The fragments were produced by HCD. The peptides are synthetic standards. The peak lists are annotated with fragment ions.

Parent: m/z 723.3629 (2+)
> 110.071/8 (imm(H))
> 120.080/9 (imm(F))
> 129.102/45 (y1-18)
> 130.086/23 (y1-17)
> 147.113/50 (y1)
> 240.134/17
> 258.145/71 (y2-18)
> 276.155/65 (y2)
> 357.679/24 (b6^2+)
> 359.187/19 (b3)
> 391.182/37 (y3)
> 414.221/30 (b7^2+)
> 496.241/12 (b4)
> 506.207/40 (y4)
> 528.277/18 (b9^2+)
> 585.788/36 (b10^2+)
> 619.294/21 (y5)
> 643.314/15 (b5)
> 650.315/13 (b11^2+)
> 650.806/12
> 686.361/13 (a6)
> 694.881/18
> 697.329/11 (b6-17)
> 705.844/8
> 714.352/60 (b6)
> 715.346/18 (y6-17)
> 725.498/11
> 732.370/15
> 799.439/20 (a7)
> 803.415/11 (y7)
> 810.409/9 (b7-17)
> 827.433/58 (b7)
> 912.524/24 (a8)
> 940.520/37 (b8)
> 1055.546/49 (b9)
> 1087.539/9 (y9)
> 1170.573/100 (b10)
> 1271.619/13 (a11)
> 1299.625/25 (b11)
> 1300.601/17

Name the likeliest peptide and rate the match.
AMRHFALIDDEK
Conf.: 0.99

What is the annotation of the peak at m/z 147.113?
The peak at m/z 147.113 is y1: the last residue (K), charge 1+.